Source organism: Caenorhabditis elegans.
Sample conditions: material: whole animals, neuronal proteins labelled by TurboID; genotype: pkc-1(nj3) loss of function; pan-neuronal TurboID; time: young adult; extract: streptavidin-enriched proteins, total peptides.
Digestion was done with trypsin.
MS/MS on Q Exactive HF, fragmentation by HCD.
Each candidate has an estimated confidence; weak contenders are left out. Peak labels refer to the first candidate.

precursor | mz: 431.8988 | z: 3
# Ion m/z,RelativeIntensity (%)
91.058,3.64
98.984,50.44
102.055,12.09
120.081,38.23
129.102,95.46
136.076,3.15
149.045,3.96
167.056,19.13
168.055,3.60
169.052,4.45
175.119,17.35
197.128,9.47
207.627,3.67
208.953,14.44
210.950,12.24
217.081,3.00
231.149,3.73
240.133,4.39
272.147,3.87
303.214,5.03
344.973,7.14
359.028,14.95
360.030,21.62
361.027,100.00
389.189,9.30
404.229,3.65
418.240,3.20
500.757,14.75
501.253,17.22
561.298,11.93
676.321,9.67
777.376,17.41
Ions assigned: {"102.055": "Imm-E", "120.081": "Imm-F", "175.119": "y1", "207.627": "y3-H2O²⁺", "272.147": "y4-H2O²⁺", "303.214": "y2", "389.189": "y6²⁺", "404.229": "b3", "500.757": "y8-H2O²⁺", "501.253": "y8-NH3²⁺", "561.298": "y4", "676.321": "y5", "777.376": "y6"}
Putative IDs:
- FKQLTDEEKR [confident]
PTMs: none; Precursor mass error: +1.6 ppm; Bonds covered: 6 of 9; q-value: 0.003; Source protein: Intermediate filament protein ifb-1 (ifb-1, Q19289); Location: 205-214; Organism: Caenorhabditis elegans; Observed mass: 1292.675 Da